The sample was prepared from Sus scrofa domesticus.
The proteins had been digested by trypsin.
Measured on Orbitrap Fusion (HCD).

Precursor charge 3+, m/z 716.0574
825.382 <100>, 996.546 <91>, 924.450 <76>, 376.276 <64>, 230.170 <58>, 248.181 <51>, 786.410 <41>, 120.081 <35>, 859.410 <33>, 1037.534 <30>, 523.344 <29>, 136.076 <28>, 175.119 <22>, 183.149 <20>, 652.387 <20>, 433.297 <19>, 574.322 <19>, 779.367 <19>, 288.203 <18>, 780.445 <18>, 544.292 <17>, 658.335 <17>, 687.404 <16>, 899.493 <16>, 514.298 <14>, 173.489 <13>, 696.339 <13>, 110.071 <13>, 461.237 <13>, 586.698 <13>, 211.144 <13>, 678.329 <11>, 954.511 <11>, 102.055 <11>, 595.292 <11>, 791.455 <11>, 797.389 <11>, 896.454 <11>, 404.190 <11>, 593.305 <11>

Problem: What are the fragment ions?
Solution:
102.055: imm E
136.076: imm Y
175.119: y1
183.149: int LP-CO
211.144: int LP
230.170: whole tag
288.203: y2
514.298: y4
595.292: b3
652.387: y12-H2O^2
678.329: b4-H2O
696.339: b4
786.410: y7
797.389: a5
825.382: b5
896.454: a6
899.493: y8
924.450: b6
996.546: y9
1037.534: b7

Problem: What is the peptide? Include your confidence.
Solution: {"[+229.1629]-DSYTEVLLPLGSQPELR": "99%"}

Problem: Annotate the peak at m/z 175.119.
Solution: m/z 175.119 = y1; the last residue (R), charge 1+.

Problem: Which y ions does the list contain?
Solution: y1, y2, y4, y7, y8 and y9.

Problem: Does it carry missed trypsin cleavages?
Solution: None.

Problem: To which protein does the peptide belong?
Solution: Acyl-CoA thioesterase 9 (ACOT9, A0A8W4FG64), residues 104 to 120.